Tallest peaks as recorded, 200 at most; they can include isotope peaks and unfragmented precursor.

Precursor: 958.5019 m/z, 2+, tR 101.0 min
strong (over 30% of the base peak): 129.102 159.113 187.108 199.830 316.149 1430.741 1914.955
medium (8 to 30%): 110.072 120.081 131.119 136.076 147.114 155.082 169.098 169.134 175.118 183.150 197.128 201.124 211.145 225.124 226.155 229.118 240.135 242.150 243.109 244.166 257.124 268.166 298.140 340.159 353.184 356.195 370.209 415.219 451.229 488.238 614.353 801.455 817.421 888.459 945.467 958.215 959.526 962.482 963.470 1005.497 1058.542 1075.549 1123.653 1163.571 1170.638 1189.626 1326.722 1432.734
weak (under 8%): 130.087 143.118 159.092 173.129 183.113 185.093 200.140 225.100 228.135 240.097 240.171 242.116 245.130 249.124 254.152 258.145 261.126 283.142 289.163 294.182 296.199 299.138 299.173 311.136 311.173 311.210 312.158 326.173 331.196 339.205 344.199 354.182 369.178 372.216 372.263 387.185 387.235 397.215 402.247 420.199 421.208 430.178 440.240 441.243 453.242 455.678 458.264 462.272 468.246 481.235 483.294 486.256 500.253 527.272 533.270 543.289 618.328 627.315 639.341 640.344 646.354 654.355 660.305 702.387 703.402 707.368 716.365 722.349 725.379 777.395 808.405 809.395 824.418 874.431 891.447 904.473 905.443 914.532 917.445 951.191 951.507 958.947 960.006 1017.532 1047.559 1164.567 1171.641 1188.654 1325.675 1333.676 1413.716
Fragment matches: 243.109 y2+ +HS, 356.195 y3+ +L, 654.355 y6+ +NAI, 817.421 y7+ +Y, 888.459 y8+ +A, 1333.676 y12+, 1430.741 y13+ +P, 187.108 b2+ +SV, 316.149 b3+ +E, 415.219 b4+ +V, 486.256 b5+ +A, 225.100 y2-H2O+, 500.253 y9-NH3++, 1413.716 y13-NH3+, 707.368 y13-NH3++, 169.098 b2-H2O+, 298.140 b3-H2O+, 468.246 b5-H2O+, 159.113 a2+, 458.264 a5+, 268.166 internal VAP, 299.173 internal NAI, 339.205 internal APGI, 543.289 internal PGIFQ, 110.072 H immonium, 120.081 F immonium, 136.076 Y immonium
Best hit: SVEVAPGIFQAYNAILHS
Probability correct: 0.99
Mods: none; Elemental formula: C88H134N22O26; Intensity explained: 31%; Cleavages seen: 10 of 17; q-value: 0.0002; From protein: AP complex subunit beta (LOC726187, A0A7M7KXV0); Organism: Apis mellifera

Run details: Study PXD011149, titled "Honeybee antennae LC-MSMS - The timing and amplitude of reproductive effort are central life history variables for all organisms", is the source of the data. Sample origin: Apis mellifera. Digestion: trypsin. Measurements were performed with Q Exactive as the instrument.